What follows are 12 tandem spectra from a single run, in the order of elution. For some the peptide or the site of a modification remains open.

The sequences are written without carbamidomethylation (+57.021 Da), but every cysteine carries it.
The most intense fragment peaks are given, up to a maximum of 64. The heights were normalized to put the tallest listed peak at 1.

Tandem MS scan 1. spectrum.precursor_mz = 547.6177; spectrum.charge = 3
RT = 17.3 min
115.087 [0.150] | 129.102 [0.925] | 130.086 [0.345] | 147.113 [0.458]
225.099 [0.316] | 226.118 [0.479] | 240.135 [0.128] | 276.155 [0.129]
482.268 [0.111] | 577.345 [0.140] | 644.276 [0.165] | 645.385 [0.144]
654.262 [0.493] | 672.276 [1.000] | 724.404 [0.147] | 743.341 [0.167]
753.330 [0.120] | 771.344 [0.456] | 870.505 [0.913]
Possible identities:
1. HSFADGGVPQQKLEK, 90%
Share of listed intensity explained: 90%; Backbone bonds with an ion: 6 of 14; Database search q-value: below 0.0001; Precursor neutral mass: 1639.831 Da
Annotation:
129.102 y1-H2O
130.086 y1-NH3
147.113 y1
225.099 b2
226.118 internal PQ
276.155 y2
644.276 a7
645.385 y5
654.262 b7-H2O
672.276 b7
724.404 internal PQQKLE
753.330 b8-H2O
771.344 b8
870.505 y7

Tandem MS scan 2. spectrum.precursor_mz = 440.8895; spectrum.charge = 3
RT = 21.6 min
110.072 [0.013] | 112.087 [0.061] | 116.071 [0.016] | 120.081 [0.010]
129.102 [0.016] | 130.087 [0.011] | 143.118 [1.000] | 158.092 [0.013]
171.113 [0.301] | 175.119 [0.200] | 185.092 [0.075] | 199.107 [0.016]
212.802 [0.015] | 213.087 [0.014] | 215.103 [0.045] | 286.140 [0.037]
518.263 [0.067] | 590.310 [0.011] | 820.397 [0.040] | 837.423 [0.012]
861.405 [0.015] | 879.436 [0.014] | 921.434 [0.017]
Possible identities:
1. AVDPTTEEFRR, 90%
Share of listed intensity explained: 95%; Backbone bonds with an ion: 4 of 10; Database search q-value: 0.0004; Precursor neutral mass: 1319.647 Da
Annotation:
112.087 Imm-R-NH3
120.081 Imm-F
143.118 a2
158.092 y1-NH3
171.113 b2
175.119 y1
185.092 internal DP-CO
199.107 internal PT
213.087 internal DP
215.103 internal VD
286.140 b3
518.263 y8 2+
590.310 y4-NH3
820.397 y6-NH3
837.423 y6
921.434 y7-NH3

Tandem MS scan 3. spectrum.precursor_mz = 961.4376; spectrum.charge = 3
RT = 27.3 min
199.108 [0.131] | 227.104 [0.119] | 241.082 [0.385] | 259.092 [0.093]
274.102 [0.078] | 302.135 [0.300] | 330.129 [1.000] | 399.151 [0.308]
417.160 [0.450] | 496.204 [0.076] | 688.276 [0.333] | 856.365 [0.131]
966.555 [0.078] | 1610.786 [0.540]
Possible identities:
1. (ac)-TDASPAPESASTDPSTDEDVHEQKAVR, 60%
Precursor neutral mass: 2881.291 Da
Annotation:
199.108 internal PE-CO
227.104 internal PE
241.082 b2-H2O
259.092 b2
274.102 internal DAS
302.135 a3
330.129 b3
399.151 b4-H2O
417.160 b4
496.204 b5-H2O
966.555 y8
1610.786 y14

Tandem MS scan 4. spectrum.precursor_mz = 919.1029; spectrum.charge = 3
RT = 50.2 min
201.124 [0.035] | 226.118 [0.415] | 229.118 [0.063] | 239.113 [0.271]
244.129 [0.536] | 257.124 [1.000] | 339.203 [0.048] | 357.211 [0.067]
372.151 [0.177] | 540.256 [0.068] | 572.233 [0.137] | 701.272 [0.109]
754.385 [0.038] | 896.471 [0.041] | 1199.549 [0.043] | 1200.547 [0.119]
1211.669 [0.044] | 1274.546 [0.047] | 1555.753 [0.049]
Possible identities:
1. IDKPGTFHTLWSGDRTEIEAEDTH, 90%
Share of listed intensity explained: 81%; Backbone bonds with an ion: 7 of 23; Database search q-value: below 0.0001; Precursor neutral mass: 2754.287 Da
Annotation:
201.124 a2
229.118 b2
239.113 y2-H2O
244.129 internal DK
257.124 y2
339.203 b3-H2O
357.211 b3
372.151 y3
540.256 internal PGTFH
572.233 y5
701.272 y6
1200.547 y10
1555.753 b14

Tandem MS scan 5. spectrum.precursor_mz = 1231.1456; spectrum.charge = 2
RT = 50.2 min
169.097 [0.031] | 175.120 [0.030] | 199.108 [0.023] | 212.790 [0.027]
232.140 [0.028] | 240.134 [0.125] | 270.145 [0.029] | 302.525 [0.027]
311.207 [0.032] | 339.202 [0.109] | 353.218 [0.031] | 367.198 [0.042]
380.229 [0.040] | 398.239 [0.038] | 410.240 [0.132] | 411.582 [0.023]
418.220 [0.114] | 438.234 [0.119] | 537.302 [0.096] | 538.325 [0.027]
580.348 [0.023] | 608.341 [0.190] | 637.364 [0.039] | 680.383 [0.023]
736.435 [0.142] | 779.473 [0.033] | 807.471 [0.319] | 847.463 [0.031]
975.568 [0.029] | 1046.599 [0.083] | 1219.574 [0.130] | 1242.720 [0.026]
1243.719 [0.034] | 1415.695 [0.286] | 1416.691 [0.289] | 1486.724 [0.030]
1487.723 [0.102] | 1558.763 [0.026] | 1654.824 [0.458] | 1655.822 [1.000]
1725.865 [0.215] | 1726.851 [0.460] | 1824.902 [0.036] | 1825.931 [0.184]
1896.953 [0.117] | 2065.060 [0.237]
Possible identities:
1. KAPTPAAVAPAAPVPAASSTSAEWGR, 90%
Share of listed intensity explained: 54%; Backbone bonds with an ion: 10 of 25; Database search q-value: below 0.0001; Precursor neutral mass: 2460.277 Da
Annotation:
175.120 y1
232.140 y2
240.134 internal PAA
270.145 internal APT
339.202 internal PAAV
367.198 internal APTP
380.229 b4-H2O
398.239 b4
410.240 internal PAAVA
418.220 y3
438.234 internal PTPAA
537.302 internal PTPAAV
637.364 b7
736.435 b8
779.473 a9
807.471 b9
975.568 b11
1046.599 b12
1219.574 y12
1242.720 b14
1243.719 b14 M+1
1415.695 y14
1416.691 y14 M+1
1486.724 y15
1654.824 y17
1725.865 y18
1824.902 y19

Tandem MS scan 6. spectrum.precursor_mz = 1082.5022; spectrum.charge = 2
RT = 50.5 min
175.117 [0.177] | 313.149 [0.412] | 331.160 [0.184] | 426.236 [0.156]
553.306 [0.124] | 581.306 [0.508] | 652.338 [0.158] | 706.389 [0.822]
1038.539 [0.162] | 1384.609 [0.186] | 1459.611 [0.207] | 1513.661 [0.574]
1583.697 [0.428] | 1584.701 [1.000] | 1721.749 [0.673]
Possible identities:
1. SAATLHAEDDDFGQPGTLYR, 90%
Share of listed intensity explained: 54%; Backbone bonds with an ion: 6 of 19; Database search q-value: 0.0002; Precursor neutral mass: 2162.990 Da
Annotation:
175.117 y1
313.149 b4-H2O
331.160 b4
426.236 b5-H2O
553.306 a6
581.306 b6
652.338 b7
706.389 y6
1038.539 y9
1583.697 y14

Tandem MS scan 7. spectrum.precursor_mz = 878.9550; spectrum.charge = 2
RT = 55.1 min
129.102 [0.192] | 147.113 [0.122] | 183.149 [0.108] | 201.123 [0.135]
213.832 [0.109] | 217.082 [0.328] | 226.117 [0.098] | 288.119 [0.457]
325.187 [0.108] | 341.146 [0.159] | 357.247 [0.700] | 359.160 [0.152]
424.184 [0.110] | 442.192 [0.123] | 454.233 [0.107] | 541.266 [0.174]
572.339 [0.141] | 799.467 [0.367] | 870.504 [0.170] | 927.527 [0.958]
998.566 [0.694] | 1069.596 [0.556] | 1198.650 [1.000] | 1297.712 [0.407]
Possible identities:
1. TDAATVEAAGAGGLSGAPLK, 99%
Share of listed intensity explained: 91%; Backbone bonds with an ion: 12 of 19; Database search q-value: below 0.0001; Precursor neutral mass: 1755.895 Da
Annotation:
129.102 y1-H2O
147.113 y1
201.123 internal TV
217.082 b2
226.117 internal GAP
288.119 b3
341.146 b4-H2O
357.247 y3
442.192 b5-H2O
541.266 b6-H2O
572.339 y6
799.467 y9
870.504 y10
927.527 y11
998.566 y12
1069.596 y13
1198.650 y14
1297.712 y15

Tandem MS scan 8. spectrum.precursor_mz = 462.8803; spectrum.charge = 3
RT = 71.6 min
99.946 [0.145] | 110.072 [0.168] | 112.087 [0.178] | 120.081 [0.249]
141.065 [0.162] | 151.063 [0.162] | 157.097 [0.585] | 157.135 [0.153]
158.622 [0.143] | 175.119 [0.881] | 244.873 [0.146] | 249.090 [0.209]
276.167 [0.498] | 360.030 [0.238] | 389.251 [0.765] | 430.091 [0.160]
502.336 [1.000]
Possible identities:
1. (ac)-CQSYGCSLLTR, 90%
Share of listed intensity explained: 57%; Backbone bonds with an ion: 4 of 10; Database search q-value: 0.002; Precursor neutral mass: 1385.619 Da
Annotation:
112.087 Imm-R-NH3
175.119 y1
276.167 y2
389.251 y3
502.336 y4

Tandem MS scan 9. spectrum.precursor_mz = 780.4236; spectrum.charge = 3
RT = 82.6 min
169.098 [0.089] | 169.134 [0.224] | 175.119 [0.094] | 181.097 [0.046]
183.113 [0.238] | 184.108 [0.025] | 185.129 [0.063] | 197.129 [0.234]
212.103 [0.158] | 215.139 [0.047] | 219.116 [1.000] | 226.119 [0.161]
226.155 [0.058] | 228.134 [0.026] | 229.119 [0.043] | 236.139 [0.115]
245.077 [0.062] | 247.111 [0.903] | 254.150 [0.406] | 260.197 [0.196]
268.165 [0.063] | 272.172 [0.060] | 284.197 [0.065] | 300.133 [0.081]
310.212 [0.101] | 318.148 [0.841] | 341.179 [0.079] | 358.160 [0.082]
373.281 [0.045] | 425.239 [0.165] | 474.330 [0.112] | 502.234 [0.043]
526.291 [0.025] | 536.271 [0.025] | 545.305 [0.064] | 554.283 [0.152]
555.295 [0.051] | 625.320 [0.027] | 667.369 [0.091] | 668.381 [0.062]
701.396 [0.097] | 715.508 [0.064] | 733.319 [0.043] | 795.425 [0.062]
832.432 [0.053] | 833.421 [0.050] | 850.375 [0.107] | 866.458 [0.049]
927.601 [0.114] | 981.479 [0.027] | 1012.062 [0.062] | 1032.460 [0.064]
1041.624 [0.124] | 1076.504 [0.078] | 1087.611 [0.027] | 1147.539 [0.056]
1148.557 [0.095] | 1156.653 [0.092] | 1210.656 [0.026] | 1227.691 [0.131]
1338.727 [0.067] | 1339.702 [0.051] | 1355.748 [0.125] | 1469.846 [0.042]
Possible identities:
1. M(ox)VAPVLDEIQADNPDKITILK, 99%
Share of listed intensity explained: 76%; Backbone bonds with an ion: 11 of 20; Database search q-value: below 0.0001; Precursor neutral mass: 2338.249 Da
Annotation:
169.098 internal AP
169.134 internal PV-CO
183.113 b2-CH4SO
184.108 internal NP-CO
197.129 internal PV
212.103 internal NP
215.139 internal IT
219.116 a2
229.119 internal LD
245.077 internal DE
247.111 b2
254.150 b3-CH4SO
260.197 y2
268.165 internal VAP
300.133 b3-H2O
310.212 internal PVL
318.148 b3
341.179 internal PDK
358.160 internal LDE
373.281 y3
425.239 internal PVLD
474.330 y4
554.283 internal PVLDE
667.369 internal PVLDEI
715.508 y6
927.601 y8
1041.624 y9
1087.611 y20-H2O 2+
1156.653 y10
1210.656 y11-NH3
1227.691 y11
1338.727 y12-NH3
1355.748 y12

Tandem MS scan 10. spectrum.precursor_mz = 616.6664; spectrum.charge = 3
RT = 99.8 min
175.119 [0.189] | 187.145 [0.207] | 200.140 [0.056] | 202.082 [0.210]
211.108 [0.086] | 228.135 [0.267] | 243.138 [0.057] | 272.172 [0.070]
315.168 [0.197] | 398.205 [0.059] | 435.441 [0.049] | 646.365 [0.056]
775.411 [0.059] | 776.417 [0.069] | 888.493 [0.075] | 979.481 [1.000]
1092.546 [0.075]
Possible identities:
1. VQTISNLIPFHEFFR, 90%
Share of listed intensity explained: 75%; Backbone bonds with an ion: 4 of 14; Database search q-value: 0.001; Precursor neutral mass: 1846.977 Da
Annotation:
175.119 y1
200.140 a2
202.082 internal SN
211.108 b2-NH3
228.135 b2
315.168 internal ISN
979.481 y7
1092.546 y8

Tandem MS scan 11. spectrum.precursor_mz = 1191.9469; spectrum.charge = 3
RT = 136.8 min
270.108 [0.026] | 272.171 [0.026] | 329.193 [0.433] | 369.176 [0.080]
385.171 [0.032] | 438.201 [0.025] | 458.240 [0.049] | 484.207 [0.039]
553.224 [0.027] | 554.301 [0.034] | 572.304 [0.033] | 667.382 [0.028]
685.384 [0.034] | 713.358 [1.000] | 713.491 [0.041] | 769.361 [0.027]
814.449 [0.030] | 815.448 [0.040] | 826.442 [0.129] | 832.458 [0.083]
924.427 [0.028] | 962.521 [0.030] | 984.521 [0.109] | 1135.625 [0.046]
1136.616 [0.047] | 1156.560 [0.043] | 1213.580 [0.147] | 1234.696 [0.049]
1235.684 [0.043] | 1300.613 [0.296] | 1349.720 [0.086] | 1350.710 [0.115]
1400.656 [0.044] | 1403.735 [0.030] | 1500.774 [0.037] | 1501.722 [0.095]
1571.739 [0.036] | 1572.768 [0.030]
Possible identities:
1. LGSGASVLFFGVVDPAAESVVATVSGGDSALPGTEPGR, 90%
Share of listed intensity explained: 75%; Backbone bonds with an ion: 13 of 37; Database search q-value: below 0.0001; Precursor neutral mass: 3572.819 Da
Annotation:
329.193 y3
369.176 internal PAAE
385.171 internal PGTE
458.240 y4
572.304 b7
667.382 b8-H2O
685.384 b8
713.358 y7
814.449 b9-H2O
826.442 y8
832.458 b9
984.521 y10
1135.625 b12
1156.560 y12
1213.580 y13
1300.613 y14
1349.720 b14

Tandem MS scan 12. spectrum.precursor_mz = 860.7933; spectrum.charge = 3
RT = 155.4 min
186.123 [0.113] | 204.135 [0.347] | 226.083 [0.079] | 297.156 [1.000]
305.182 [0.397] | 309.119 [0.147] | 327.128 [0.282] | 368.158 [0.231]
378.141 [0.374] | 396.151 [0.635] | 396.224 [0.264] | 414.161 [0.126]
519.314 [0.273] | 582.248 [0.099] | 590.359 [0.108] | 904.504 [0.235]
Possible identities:
1. (pyro)-QNTSPAQVVADVDRLVSNLATLTGK, 90%
Share of listed intensity explained: 87%; Backbone bonds with an ion: 9 of 24; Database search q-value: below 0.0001; Precursor neutral mass: 2579.358 Da
Annotation:
186.123 y2-H2O
204.135 y2
226.083 b2
297.156 internal PAQ
305.182 y3
309.119 b3-H2O
327.128 b3
396.151 b4-H2O
396.224 internal PAQV
414.161 b4
519.314 y5
582.248 b6
590.359 y6
904.504 y9

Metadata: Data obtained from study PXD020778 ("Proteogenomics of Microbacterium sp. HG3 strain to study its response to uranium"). Sample origin: Microbacterium sp. Conditions of this sample: strain: HG3. The digest was prepared with trypsin. Instrument used: Q Exactive HF.